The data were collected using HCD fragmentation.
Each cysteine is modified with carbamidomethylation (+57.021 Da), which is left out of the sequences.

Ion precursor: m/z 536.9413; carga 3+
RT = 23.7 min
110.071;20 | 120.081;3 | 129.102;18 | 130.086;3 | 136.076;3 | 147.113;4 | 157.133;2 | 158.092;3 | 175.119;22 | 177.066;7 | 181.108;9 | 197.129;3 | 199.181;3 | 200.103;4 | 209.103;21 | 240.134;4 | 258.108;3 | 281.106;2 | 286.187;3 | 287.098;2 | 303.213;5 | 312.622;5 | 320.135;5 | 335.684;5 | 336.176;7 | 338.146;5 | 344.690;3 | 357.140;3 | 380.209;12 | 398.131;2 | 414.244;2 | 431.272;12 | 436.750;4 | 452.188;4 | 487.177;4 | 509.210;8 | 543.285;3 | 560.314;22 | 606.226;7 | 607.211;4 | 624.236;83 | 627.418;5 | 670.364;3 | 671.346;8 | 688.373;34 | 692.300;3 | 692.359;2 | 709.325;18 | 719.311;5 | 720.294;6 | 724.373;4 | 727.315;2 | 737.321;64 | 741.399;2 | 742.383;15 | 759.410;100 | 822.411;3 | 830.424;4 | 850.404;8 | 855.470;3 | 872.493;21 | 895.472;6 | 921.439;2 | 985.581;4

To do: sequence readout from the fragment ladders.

The 3+ precursor ion, m/z 536.9413, has neutral mass 1607.802 Da.

y ladder, read from the C-terminal end, beginning with water plus a proton (19.018):
y1 175.119: +156.101 = R
y2 303.213: +128.094 = K
y3 431.272: +128.059 = Q
y4 560.314: +129.042 = E
y5 688.373: +128.059 = Q
y6 759.410: +71.037 = A
y7 872.493: +113.083 = L/I
y8 985.581: +113.088 = L/I
From the last y ion to the whole peptide (MH+): 623.23 = a stretch of undetermined residues

The b series is read from the N-terminus and starts from a proton (1.007):
b2 209.103: +208.096 = maybe A + H; order not shown
b3 338.146: +129.043 = E
b4 452.188: +114.042 = N
b5 509.210: +57.022 = G
b6 624.236: +115.026 = D
b7 737.321: +113.085 = L/I
b8 850.404: +113.083 = L/I
b9 921.439: +71.035 = A

Putting the steps together: {208.096}ENGDLLAQEQKR. This is not a full sequence. Each L may be isoleucine.

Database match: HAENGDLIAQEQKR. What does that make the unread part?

Gap 208.096 -> HA (208.096)
The whole peptide comes to 1607.802 Da, against 1607.802 measured.

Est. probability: 99%
Peaks accounted for: imm(H) (110.071) | y1-NH3 (158.092) | y1 (175.119) | a2 (181.108) | AQ internal (200.103) | b2 (209.103) | QE internal (258.108) | y2-NH3 (286.187) | NGD internal (287.098) | y2 (303.213) | b6^2 (312.622) | b3-H2O (320.135) | y5-H2O^2 (335.684) | y5-NH3^2 (336.176) | b3 (338.146) | y5^2 (344.690) | y6^2 (380.209) | y3-NH3 (414.244) | y3 (431.272) | y7^2 (436.750) | b4 (452.188) | b5 (509.210) | y4-NH3 (543.285) | y4 (560.314) | b6-H2O (606.226) | b6-NH3 (607.211) | b6 (624.236) | y5-H2O (670.364) | y5-NH3 (671.346) | y5 (688.373) | a7 (709.325) | b7-H2O (719.311) | b7-NH3 (720.294) | b7 (737.321) | y6-H2O (741.399) | y6-NH3 (742.383) | y6 (759.410) | a8 (822.411) | b8 (850.404) | y7-NH3 (855.470) | y7 (872.493) | b9 (921.439) | y8 (985.581)